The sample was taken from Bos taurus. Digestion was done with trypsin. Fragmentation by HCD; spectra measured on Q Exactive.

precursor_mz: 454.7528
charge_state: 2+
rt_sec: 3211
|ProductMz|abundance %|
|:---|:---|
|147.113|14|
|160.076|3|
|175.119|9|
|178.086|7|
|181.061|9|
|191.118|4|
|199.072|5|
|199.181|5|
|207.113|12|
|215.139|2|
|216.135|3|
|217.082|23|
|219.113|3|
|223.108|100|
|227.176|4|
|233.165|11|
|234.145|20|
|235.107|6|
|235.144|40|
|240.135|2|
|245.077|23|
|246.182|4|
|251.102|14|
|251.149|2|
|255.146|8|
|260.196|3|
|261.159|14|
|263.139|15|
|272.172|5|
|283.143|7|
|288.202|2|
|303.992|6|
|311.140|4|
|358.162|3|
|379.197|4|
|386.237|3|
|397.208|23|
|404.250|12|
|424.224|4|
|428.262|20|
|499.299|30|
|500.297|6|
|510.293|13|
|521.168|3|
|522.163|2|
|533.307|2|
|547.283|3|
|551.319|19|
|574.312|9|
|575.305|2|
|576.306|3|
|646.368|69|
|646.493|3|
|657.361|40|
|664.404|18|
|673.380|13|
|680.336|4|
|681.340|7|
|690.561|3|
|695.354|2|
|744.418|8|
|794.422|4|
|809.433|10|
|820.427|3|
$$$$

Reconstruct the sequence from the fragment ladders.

Precursor m/z 454.7528, charge 2+, neutral mass 907.491 Da.

y ladder from the C-terminus, baseline water + proton = 19.018:
y1 175.119: +156.101 = R
y2 272.172: +97.053 = P
y 428.262: +156.090 = a mass that would fit R, or G + V
y 499.299: +71.037 = A
y 646.368: +147.069 = F
y 809.433: +163.065 = Y
What is left from the last y ion to MH+: 99.07 = V

These steps get as far as VYFA<gap 156.090>PR, leaving the gaps open.

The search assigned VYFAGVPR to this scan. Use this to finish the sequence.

156.090 = GV (calculated 156.090)
The whole peptide comes to 907.492 Da, against 907.491 measured.

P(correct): 99%
What each peak is: 175.12 (y1 +R), 272.17 (y2 +P), 428.26 (y4 +GV), 499.30 (y5 +A), 646.37 (y6 +F), 809.43 (y7 +Y), 263.14 (b2 +VY), 255.15 (y2-NH3), 235.14 (a2)